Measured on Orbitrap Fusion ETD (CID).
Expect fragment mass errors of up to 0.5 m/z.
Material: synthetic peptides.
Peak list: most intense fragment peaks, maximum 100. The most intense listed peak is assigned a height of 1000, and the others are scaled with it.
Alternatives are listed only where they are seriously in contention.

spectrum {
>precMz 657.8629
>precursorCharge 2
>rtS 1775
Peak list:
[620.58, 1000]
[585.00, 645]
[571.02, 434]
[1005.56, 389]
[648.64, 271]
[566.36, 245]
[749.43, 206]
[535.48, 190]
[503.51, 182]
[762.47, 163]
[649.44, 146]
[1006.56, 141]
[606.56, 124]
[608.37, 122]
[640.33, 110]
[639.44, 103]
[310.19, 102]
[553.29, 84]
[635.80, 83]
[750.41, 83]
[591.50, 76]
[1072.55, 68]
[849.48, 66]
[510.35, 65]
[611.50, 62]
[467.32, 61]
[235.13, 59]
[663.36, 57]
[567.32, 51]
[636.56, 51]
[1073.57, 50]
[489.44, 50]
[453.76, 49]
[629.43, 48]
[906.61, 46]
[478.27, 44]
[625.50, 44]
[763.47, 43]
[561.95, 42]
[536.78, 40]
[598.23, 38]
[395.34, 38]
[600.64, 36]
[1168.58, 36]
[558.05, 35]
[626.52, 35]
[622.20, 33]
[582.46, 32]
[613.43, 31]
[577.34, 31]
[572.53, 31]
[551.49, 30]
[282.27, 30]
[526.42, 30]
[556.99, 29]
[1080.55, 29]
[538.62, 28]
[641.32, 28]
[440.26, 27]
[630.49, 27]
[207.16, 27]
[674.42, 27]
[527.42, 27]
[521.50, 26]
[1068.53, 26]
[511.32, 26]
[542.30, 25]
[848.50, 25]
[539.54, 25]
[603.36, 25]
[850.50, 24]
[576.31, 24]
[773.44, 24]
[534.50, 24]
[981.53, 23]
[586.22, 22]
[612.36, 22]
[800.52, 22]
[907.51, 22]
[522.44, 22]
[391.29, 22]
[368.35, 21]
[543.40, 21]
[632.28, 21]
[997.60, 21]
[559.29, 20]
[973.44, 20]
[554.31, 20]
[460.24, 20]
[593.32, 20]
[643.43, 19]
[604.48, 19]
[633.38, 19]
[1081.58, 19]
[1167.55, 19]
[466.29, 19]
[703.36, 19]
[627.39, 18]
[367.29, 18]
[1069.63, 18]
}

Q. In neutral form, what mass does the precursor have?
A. 1313.711 Da, found by subtracting 1.00728 from the m/z and multiplying the difference by 2.

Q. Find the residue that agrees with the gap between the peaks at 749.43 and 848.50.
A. They sit 99.07 apart, and that matches valine (V) (residue mass 99.07).

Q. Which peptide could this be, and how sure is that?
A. VPNRVPVSGVYAG
Posterior probability: 0.99

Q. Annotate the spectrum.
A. 310.19 = y3, 391.29 = y4-H2O, 466.29 = y5, 467.32 = b4, 503.51 = b10(2+), 553.29 = y6, 554.31 = y6 isotope, 566.36 = b5, 567.32 = b5 isotope, 585.00 = b11(2+), 608.37 = y12(2+), 620.58 = b12(2+), 648.64 = precursor-H2O(2+), 663.36 = b6, 749.43 = y8, 750.41 = y8 isotope, 762.47 = b7, 763.47 = b7 isotope, 848.50 = y9, 849.48 = b8, 850.50 = b8 isotope, 906.61 = b9, 907.51 = b9 isotope, 1005.56 = b10, 1006.56 = b10 isotope, 1168.58 = b11

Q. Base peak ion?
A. m/z 620.58 is b12(2+): the first 12 residues (VPNRVPVSGVYA), charge 2+.